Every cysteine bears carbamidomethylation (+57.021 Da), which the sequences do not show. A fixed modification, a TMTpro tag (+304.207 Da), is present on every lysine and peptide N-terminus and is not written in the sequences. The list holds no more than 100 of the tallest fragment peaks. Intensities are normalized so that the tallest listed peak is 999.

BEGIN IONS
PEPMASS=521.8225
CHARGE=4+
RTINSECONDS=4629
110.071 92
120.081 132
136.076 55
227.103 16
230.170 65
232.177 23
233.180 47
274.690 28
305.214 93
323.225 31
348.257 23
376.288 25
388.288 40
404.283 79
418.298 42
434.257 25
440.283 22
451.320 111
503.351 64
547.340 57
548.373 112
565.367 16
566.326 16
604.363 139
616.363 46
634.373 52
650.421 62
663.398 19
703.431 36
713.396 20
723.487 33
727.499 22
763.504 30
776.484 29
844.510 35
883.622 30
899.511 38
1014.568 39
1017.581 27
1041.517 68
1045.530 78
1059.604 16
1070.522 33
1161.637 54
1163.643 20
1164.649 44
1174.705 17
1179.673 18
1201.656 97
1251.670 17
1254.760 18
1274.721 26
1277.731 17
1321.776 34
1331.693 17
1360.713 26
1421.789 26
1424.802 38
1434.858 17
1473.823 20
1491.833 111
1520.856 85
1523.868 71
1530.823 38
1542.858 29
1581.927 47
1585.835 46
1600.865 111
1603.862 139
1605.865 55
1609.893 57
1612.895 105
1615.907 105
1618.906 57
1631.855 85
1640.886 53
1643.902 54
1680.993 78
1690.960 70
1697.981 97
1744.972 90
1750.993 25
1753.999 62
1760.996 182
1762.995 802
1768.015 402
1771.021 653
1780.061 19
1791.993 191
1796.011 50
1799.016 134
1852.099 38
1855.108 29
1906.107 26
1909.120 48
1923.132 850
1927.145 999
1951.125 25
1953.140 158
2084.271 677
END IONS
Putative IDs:
#1 VVFIFGPDKK and a sodium ion in place of a proton (+21.982 Da), position not fixed by the fragments: 40%
Annotation:
mz,ion
2084.271,precursor
120.081,Imm-F
451.320,y1
1201.656,b8
305.214,tag ion
404.283,b1
1680.993,y9
503.351,b2
650.421,b3
1581.927,y8
1321.776,y6
883.622,y2
763.504,b4
376.288,a1
1434.858,y7
1174.705,y5

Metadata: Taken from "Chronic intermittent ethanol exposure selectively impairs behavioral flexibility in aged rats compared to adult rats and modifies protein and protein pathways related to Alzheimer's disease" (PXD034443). This sample is of Rattus norvegicus origin. Conditions of this sample: material: hippocampus; time: aged (70 weeks old at start); tmt mix: ethanol gavage and water gavage rats; fraction: 3. Proteins were cut into peptides with trypsin. Mass spectrometer: Q Exactive HF.